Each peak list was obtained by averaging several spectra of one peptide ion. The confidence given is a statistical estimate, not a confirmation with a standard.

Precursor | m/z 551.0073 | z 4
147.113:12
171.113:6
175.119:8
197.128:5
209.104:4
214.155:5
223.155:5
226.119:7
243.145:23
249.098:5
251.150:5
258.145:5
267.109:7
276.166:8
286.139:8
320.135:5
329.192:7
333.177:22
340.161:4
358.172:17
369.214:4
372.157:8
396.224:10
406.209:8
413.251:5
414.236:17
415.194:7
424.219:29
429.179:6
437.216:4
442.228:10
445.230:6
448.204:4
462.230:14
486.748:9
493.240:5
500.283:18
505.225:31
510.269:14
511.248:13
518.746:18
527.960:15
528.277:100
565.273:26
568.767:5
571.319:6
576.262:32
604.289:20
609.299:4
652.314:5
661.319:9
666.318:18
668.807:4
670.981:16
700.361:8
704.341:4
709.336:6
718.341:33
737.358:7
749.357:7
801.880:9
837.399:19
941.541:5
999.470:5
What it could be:
1. VAEHAEICGRC(cam)VSNVAGDGEK (confidence 90%)
Mods: carbamidomethylation on C11
Molecular formula: C88H145N29O33S2
Matched intensity: 15%
Backbone bonds with an ion: 7 of 20
From protein: Isoleucine--tRNA ligase (ileS, P00956)
Species: Escherichia coli
Order not fixed by the main ion series: V1-A2, E3-H4, A5-V15, G19-E20
Fragment assignments:
- 576.262: y6
- 505.225: y5
- 333.177: y3
- 147.113: y1
- 171.113: b2
- 258.145: y2-18
- 448.204: y4
- 437.216: b4

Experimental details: The sample analysed here came from Escherichia coli. Peptides were fragmented with HCD.